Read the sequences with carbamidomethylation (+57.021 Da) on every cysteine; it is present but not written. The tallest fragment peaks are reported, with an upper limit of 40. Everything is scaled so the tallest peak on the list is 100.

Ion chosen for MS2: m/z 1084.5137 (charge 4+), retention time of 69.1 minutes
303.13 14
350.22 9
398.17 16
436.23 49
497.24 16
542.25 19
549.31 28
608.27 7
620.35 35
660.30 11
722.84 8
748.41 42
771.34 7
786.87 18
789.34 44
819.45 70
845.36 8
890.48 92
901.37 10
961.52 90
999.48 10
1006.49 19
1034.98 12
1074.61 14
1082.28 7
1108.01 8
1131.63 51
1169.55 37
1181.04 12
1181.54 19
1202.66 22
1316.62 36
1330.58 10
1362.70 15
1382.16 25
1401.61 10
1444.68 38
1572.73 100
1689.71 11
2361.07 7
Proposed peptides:
* IVHPTVDEDYFQQPN[Deamidated]GQVYEPLSEDACAGLAAAQALFGGR (favoured)
Precursor neutral mass: 4334.026 Da
Peak labels: 436.23 (y4); 549.31 (y5); 620.35 (y6); 748.41 (y7); 819.45 (y8); 890.48 (y9); 961.52 (y10); 1074.61 (y11); 1131.63 (y12); 1202.66 (y13); 1362.70 (y14); 1382.16 (y27^2); 350.22 (b3); 1006.49 (b9); 1169.55 (b10); 1316.62 (b11); 1444.68 (b12); 722.84 (b12^2); 1572.73 (b13); 786.87 (b13^2); 1034.98 (b18^2); 2361.07 (b20); 1181.04 (b20^2); 1108.01 (b19-NH3^2); 398.17 (int QPN[Deamidated]G); 497.24 (int PN[Deamidated]GQV); 542.25 (int PTVDE); 660.30 (int PN[Deamidated]GQVY); 1181.54 (b20^2 M+1)

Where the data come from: Sample: Synechocystis sp. PCC 6803 substr. GT-I. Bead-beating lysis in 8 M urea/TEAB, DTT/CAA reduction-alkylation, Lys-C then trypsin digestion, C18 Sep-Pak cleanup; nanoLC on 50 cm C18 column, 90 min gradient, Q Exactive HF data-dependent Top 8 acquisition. The sample: strain: PCC 6803 substrain GT-I; material: cells; medium: BG-11; setting: turbidostat photobioreactor, artificial day-night light regime, 7% CO2. Protease for the digest: trypsin. Fragmentation was carried out by HCD, with Q Exactive HF as the instrument.